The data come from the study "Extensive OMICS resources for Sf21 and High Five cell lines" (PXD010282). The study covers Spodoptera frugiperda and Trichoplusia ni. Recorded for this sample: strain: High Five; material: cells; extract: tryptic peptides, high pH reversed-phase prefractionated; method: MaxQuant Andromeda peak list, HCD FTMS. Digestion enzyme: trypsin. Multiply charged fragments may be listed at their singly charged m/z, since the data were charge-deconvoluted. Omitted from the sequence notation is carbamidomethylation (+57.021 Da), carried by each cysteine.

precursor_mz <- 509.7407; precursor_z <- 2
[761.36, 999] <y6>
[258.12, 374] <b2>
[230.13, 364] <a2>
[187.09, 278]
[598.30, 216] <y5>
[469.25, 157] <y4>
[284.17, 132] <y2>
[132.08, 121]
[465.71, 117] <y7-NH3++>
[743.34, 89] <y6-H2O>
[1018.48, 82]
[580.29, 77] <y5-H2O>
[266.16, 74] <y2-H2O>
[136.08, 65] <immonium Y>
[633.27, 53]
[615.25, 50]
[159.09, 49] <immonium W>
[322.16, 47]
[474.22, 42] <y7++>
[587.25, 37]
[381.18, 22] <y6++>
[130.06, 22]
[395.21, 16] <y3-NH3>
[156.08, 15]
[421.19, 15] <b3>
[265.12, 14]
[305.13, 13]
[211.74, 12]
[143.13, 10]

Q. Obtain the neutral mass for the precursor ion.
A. By the relation M = (m/z − 1.00728) × 2, M is 1017.467 Da.

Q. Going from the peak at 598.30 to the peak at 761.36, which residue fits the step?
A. The match is tyrosine (Y): gap 163.06, residue mass 163.06.

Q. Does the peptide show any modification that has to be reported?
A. No modifications to list.

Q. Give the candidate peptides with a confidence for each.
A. AWYEGQHK
Assignment confidence: 0.99